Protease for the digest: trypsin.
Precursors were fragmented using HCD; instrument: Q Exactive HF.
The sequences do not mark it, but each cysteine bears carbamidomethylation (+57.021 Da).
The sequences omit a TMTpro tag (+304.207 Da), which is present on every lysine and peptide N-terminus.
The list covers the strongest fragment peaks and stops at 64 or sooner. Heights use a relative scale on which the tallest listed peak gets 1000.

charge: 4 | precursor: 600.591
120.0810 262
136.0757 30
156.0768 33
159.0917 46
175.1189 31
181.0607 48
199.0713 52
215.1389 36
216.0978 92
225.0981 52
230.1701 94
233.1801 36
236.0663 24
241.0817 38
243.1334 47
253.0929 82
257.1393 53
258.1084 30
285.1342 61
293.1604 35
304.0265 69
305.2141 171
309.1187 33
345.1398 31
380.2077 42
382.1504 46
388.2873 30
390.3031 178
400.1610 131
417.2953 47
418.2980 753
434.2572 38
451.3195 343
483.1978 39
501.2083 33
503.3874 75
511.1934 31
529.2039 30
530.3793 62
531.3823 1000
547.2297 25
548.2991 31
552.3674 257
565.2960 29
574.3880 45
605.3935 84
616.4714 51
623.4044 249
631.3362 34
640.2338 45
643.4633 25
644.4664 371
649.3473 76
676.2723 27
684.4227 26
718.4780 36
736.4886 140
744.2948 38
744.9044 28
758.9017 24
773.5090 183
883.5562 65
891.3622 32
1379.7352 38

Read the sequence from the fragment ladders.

The neutral mass calculated from the precursor m/z 600.591 and charge 4+ is 2398.335 Da.

y series, read from the C-terminus, starting from water plus a proton (19.018):
y1 451.3195: +432.3017 = K(+304.21)
y2 552.3674: +101.0479 = T
y3 623.4044: +71.0370 = A
y4 736.4886: +113.0842 = L/I
y5 883.5562: +147.0676 = F
Last y ion to MH+: 1515.79 = a gap, left open

From a start of one proton (1.007), the b ions read from the N-terminal end:
b1 418.2980: +417.2907 = L/I with the terminal +304.21
b2 531.3823: +113.0843 = L/I
b3 644.4664: +113.0841 = L/I
b4 773.5090: +129.0426 = E
b(n) 1379.7352: +606.2262 = a gap, left open

Across the two ladders, b 1379.7352 to the complement of y 883.5562: 137.06 = H

So far the sequence reads LLLE(606.2262 Da)HFLATK, with masses in place of the unread parts. Read L as L or I.

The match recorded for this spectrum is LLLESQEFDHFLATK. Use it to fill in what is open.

606.2262 = SQEFD (calculated 606.229)
Peptide mass: 2398.339 Da (calculated).

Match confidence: high
Peak assignments: 451.3195 is y1 +K; 552.3674 is y2 +T; 623.4044 is y3 +A; 736.4886 is y4 +L; 883.5562 is y5 +F; 418.2980 is b1 +L; 531.3823 is b2 +L; 644.4664 is b3 +L; 773.5090 is b4 +E; 1379.7352 is b9; 758.9017 is b10++ +H; 605.3935 is y3-H2O; 718.4780 is y4-H2O; 390.3031 is a1; 503.3874 is a2; 616.4714 is a3; 215.1389 is internal LE-CO; 216.0978 is internal SQ; 225.0981 is internal DH-CO; 243.1334 is internal LE; 253.0929 is internal DH; 257.1393 is internal HF-CO; 258.1084 is internal QE; 285.1342 is internal HF; 345.1398 is internal ESQ; 400.1610 is internal FDH; 529.2039 is internal EFDH; 547.2297 is internal FDHF; 120.0810 is immonium F; 305.2141 is intact tag